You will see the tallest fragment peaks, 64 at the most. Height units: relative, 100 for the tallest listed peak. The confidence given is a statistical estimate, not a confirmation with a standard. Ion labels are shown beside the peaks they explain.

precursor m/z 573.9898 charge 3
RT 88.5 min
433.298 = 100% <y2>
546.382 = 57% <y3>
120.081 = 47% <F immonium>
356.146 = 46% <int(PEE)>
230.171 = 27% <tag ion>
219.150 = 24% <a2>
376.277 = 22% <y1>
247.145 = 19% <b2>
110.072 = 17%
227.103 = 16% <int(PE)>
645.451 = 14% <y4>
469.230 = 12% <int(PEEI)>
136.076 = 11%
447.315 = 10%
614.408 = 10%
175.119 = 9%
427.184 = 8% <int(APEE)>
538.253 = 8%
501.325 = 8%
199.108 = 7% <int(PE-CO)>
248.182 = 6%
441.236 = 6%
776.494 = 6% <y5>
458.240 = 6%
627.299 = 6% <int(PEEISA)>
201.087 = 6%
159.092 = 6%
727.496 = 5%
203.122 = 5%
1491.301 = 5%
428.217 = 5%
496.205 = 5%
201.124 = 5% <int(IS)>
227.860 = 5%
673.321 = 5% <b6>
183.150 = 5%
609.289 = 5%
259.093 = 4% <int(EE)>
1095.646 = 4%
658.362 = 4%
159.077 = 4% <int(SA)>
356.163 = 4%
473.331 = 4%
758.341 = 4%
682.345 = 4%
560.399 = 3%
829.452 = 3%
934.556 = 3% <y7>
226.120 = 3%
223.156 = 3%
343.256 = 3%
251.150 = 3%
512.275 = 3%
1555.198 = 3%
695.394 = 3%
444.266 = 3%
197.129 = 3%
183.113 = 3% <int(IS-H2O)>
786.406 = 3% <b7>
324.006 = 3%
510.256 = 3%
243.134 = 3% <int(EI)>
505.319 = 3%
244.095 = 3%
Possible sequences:
1. VFAPEEISAMVLGK[+229.1629] (prob. 99%)
Modified residues: a TMT 6/10/11-plex tag on K14 | Molecular formula: C76[13C]4H131N16[15N]O22S | Mass error: -0.2 ppm | Explained intensity: 68% | Bonds covered: 8 of 13 | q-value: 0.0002 | Protein: Endoplasmic reticulum chaperone BiP (Hsc70-3, P29844) | Residues: 139-152 | Taxon: Drosophila melanogaster | Residues whose order the peaks leave open: V1-F2, A3-E6, S8-A9

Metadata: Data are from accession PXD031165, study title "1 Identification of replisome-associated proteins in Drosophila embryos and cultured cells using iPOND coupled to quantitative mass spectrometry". The origin of the sample is Drosophila melanogaster. Conditions of this sample: extract: iPOND streptavidin pull-down of EdU-labelled nascent chromatin; multiplexed conditions: EdU pulse and thymidine chase replicates. Proteolytic enzyme: trypsin. Peptide fragmentation: HCD.